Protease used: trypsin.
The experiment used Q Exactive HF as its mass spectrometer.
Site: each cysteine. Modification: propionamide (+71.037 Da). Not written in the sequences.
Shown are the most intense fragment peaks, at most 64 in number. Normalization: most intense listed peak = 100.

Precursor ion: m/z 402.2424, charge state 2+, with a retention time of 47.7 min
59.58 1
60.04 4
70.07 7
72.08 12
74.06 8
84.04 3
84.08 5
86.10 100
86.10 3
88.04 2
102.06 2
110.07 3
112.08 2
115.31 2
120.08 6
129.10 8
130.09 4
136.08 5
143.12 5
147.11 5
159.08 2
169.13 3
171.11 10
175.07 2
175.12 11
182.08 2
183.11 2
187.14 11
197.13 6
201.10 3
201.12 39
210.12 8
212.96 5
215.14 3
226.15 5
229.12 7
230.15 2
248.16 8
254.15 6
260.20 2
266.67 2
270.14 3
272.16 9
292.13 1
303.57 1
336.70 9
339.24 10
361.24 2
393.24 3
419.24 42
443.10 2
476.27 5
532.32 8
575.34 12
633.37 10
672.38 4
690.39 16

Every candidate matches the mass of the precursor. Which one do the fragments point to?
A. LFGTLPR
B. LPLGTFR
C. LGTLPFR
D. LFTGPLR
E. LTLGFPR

Candidate C.

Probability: 95%
Assigned peaks:
  175.12 y1
  419.24 y3
  532.32 y4
  266.67 y4++
  633.37 y5
  690.39 y6
  171.11 b2
  272.16 b3
  672.38 y6-H2O
  336.70 y6-H2O++
  254.15 b3-H2O
  143.12 a2
  393.24 p-H2O++
  159.08 internal GT
  187.14 internal TL-CO
  197.13 internal TL-H2O
  215.14 internal TL
  70.07 imm(P)
  74.06 imm(T)
  86.10 imm(L/I)
  120.08 imm(F)